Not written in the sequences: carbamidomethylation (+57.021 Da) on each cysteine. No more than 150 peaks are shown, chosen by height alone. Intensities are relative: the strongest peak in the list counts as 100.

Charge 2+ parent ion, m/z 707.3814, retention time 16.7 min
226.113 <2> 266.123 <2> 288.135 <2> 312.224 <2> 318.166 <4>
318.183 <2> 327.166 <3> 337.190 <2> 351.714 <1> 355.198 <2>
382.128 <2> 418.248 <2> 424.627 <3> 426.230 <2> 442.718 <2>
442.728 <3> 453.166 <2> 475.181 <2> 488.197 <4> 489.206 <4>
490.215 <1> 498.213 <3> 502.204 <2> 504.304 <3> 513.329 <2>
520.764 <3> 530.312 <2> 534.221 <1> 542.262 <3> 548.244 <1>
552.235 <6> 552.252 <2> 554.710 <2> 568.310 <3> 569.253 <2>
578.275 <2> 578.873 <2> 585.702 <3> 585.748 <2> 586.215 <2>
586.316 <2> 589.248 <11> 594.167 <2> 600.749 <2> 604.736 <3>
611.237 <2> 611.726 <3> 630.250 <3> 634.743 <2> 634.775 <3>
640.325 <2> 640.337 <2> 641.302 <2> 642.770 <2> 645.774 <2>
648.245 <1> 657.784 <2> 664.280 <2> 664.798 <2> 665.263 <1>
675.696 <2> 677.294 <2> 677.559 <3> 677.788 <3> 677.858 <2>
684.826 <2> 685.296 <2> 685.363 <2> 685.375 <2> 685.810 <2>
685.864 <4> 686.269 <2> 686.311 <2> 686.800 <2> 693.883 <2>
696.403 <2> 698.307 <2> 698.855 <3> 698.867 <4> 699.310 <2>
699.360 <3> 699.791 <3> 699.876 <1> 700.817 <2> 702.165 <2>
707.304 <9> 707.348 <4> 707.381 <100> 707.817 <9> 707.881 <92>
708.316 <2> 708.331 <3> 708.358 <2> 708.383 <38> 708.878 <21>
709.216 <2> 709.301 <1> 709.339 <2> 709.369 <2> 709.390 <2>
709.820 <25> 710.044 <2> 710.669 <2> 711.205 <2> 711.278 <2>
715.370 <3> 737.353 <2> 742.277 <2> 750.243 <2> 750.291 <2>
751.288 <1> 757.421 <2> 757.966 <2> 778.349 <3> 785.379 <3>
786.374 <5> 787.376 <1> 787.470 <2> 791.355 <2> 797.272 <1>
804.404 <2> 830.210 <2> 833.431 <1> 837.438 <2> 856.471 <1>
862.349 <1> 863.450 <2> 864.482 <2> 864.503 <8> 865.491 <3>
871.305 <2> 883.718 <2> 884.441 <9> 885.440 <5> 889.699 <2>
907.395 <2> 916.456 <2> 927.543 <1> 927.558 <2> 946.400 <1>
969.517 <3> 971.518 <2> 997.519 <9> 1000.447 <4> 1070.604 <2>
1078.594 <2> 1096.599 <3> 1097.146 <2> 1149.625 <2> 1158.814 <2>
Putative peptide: RTDDTPVVLVGNK
ID confidence: 0.98
Formula: C60H104N18O21
Bonds covered: 6 of 12
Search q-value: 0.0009
Order not shown by the fragments: R1-T5, G11-K13
Peaks accounted for:
- y3, 318.18
- b8 2+, 442.73
- b11-H2O 2+, 568.31
- b5, 589.25
- b6, 686.31
- precursor-NH3 2+, 698.87
- b7, 785.38
- b8, 884.44
- b8 13C, 885.44
- b9, 997.52
- b10-H2O, 1078.59
- b10, 1096.60

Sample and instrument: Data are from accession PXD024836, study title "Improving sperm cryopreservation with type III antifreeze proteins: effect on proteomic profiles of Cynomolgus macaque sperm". Conditions of this sample: organism: Macaca fascicularis; material: sperm. Proteolysis: trypsin. MS used: timsTOF Pro.